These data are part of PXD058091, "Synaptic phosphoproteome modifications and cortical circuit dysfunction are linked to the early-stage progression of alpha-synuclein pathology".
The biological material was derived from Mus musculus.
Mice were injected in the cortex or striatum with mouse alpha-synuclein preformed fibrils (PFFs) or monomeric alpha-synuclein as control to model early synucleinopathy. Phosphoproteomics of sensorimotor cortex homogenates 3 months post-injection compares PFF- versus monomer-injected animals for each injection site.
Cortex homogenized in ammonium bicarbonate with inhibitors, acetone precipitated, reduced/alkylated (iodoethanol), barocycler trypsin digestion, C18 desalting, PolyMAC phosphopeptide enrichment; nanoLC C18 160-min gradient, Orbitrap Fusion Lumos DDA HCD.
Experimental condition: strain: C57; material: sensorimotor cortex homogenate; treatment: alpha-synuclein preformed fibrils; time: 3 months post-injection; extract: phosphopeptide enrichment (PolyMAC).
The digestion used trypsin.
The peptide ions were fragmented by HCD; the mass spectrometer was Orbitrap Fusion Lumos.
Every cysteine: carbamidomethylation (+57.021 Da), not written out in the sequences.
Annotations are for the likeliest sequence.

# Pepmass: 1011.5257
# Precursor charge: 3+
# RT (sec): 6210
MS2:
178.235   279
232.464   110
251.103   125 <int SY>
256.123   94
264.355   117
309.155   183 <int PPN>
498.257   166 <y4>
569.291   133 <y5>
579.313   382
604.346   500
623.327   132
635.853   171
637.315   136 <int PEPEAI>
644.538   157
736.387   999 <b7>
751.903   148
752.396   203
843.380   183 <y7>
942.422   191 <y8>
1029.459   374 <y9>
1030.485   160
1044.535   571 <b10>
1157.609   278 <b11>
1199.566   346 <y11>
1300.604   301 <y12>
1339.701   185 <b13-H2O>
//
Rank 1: VPEPEAIPPNILSYLVTGISVNCAYTSK
Estimated confidence: highly likely
Other candidates: -
Calculated monoisotopic mass: 3031.5576 Da
Precursor mass error: -0.8 ppm
Matched intensity: 63%
Backbone bonds with an ion: 10 of 27